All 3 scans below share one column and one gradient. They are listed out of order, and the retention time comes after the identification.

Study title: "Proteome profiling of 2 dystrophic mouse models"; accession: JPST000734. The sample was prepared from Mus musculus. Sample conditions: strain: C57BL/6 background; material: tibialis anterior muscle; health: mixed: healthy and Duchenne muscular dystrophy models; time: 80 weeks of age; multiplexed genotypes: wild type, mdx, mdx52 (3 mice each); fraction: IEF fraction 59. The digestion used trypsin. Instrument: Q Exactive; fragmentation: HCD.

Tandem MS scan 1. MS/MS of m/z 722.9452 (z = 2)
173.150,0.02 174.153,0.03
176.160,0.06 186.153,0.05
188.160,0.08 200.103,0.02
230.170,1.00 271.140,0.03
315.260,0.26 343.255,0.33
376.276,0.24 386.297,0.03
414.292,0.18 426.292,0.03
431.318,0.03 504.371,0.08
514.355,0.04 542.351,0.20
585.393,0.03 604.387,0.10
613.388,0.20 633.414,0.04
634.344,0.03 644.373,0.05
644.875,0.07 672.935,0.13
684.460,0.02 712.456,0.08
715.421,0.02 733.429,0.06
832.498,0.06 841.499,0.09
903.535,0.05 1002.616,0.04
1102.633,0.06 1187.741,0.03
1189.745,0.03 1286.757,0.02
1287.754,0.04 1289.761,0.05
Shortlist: {"[TMT6plex]-IAQAVEK[Succinyl]K[TMT6plex]": 0.90}
Marked peaks:
200.103: internal AQ
230.170: whole tag
271.140: internal AQA
315.260: a(1)
343.255: b(1)
376.276: y(1)
386.297: a(2)
414.292: b(2)
514.355: a(3)
542.351: b(3)
585.393: a(4)
604.387: y(2)
613.388: b(4)
684.460: a(5)
712.456: b(5)
715.421: y(3)-H2O
733.429: y(3)
832.498: y(4)
841.499: b(6)
903.535: y(5)
1102.633: y(7)
RT (min): 35.7

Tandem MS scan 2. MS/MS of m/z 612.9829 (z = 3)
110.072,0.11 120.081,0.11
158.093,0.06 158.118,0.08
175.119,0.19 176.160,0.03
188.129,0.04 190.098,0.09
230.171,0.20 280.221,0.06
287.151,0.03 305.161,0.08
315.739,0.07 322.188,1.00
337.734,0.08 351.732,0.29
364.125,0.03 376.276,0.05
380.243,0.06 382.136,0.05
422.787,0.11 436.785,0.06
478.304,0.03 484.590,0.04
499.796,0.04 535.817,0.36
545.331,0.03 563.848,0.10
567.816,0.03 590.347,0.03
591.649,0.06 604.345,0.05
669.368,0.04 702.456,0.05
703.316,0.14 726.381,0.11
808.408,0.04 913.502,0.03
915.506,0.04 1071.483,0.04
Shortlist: {"[TMT6plex]-K[TMT6plex]N[Deamidated]GLM[Oxidation]DHEDFR": 0.99}
Marked peaks:
110.072: imm H
120.081: imm F
158.093: y(1)-NH3
175.119: y(1)
230.171: whole tag
305.161: y(2)-NH3
322.188: y(2)
351.732: b(2)^2
364.125: internal DHE-H2O
380.243: b(3)^2
382.136: internal DHE
436.785: b(4)^2
567.816: b(6)^2
591.649: prec-CH4SO^3
702.456: b(2)
703.316: y(5)
1071.483: y(9)-CH4SO
RT (min): 23.4

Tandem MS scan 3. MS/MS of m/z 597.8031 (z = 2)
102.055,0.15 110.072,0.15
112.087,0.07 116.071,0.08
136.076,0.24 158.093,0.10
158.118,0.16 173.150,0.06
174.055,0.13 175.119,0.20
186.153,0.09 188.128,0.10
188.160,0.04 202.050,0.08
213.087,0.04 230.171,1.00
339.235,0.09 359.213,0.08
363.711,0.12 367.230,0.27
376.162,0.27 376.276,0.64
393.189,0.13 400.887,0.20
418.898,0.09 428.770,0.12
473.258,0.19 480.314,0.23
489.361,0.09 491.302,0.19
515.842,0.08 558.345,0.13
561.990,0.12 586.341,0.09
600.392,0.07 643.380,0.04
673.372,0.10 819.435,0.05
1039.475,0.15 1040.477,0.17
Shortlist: {"[TMT6plex]-ENISEW[Dioxidation]R": 0.90}
Marked peaks:
102.055: imm E
112.087: imm R-NH3
158.093: y(1)-NH3
175.119: y(1)
230.171: whole tag
359.213: b(1)
376.162: y(2)-NH3
393.189: y(2)
473.258: b(2)
558.345: a(3)
586.341: b(3)
673.372: b(4)
RT (min): 29.0